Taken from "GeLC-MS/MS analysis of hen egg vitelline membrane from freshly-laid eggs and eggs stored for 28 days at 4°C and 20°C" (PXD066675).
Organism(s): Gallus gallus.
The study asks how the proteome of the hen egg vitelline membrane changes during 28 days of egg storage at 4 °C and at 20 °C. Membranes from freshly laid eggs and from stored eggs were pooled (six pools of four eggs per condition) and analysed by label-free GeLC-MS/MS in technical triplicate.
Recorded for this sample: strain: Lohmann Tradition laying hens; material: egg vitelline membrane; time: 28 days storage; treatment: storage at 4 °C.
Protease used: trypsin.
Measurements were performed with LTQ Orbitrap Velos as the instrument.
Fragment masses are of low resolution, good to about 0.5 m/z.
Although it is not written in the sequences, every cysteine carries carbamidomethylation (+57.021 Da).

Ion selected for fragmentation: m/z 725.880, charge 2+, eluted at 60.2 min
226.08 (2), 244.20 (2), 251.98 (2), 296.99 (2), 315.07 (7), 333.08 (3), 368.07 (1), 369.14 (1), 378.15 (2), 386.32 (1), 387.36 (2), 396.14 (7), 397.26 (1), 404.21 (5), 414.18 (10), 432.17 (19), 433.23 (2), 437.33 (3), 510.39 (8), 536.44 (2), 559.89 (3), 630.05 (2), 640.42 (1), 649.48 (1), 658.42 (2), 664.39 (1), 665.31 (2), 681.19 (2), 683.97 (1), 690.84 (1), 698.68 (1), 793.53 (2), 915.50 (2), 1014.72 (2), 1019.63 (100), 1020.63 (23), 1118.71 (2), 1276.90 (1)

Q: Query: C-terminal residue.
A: R = arginine.

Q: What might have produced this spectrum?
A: SSSAVPEGSLVYVR
Probability: 0.99

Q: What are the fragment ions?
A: 437.33 y3 +YVR | 536.44 y4 +V | 649.48 y5 +L | 793.53 y7 +GS | 1019.63 y9 +PE | 510.39 y9++ | 1118.71 y10 +V | 559.89 y10++ | 333.08 b4 | 432.17 b5 +V | 658.42 b7 +PE | 915.50 b10 +GSL | 244.20 b3-H2O | 315.07 b4-H2O | 414.18 b5-H2O | 404.21 a5 | 433.23 b5 M+1 | 1020.63 y9 M+1

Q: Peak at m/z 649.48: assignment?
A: Peak at m/z 649.48, assigned y5: the last 5 residues (LVYVR), charge 1+.